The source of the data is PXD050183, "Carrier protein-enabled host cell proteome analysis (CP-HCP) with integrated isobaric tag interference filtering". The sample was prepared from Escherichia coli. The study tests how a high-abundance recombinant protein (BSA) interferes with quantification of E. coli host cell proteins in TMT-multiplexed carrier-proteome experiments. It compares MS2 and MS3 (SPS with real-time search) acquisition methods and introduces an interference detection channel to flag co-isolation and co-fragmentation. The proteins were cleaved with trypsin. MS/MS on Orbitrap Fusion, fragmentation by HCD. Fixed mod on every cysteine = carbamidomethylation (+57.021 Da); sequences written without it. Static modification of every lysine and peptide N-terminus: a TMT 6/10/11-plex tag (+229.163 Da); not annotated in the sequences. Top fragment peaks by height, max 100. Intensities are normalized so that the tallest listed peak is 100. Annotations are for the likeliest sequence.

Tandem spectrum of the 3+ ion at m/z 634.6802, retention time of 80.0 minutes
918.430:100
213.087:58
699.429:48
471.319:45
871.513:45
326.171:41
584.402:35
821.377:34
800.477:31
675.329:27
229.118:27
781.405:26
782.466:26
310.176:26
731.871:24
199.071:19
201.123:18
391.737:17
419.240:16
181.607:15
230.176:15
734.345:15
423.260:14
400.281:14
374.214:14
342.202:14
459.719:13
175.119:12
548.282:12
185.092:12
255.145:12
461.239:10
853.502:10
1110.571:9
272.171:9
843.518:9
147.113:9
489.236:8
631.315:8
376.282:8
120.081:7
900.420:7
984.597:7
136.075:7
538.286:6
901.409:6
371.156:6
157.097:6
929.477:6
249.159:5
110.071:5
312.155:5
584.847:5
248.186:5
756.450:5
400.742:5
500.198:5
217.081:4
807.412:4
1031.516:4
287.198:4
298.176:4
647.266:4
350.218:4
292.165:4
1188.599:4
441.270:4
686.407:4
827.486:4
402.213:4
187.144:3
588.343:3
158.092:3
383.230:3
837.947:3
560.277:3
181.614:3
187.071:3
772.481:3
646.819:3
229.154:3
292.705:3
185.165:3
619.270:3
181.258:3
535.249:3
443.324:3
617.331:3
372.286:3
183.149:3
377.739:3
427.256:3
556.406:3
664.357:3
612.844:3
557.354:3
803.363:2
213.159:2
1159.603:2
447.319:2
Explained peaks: 175.119 is y1 +R; 272.171 is y2 +P; 419.240 is y3 +F; 548.282 is y4 +E; 734.345 is y6 +GE; 821.377 is y7 +S; 918.430 is y8 +P; 459.719 is y8^2; 1031.516 is y9 +L; 471.319 is b3 +GLA; 584.402 is b4 +I; 699.429 is b5 +D; 800.477 is b6 +T; 871.513 is b7 +A; 984.597 is b8 +L; 158.092 is y1-NH3; 255.145 is y2-NH3; 402.213 is y3-NH3; 803.363 is y7-H2O; 900.420 is y8-H2O; 901.409 is y8-NH3; 782.466 is b6-H2O; 853.502 is b7-H2O; 443.324 is a3; 772.481 is a6; 843.518 is a7; 157.097 is internal-PS-CO; 185.092 is internal-PS; 187.071 is internal-GE; 199.071 is internal-DT-H2O; 201.123 is internal-ID-CO; 217.081 is internal-DT; 229.118 is internal-ID; 298.176 is internal-LPS; 371.156 is internal-PSGE; 383.230 is internal-TALP; 500.198 is internal-PSGEE; 647.266 is internal-PSGEEF; 120.081 is imm(F)
Proposed sequence: GLAIDTALPSGEEFPR (very strong)
Modified residues: only the fixed ones | Formula: C82[13C]4H137N20[15N]O27 | Calculated monoisotopic mass: 1901.0097 Da | Mass error: +4.7 ppm | Matched intensity: 55% | Backbone bonds with an ion: 12 of 15 | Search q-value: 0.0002 | Protein match: Glucans biosynthesis protein G (mdoG, P67556) | Taxon: Escherichia coli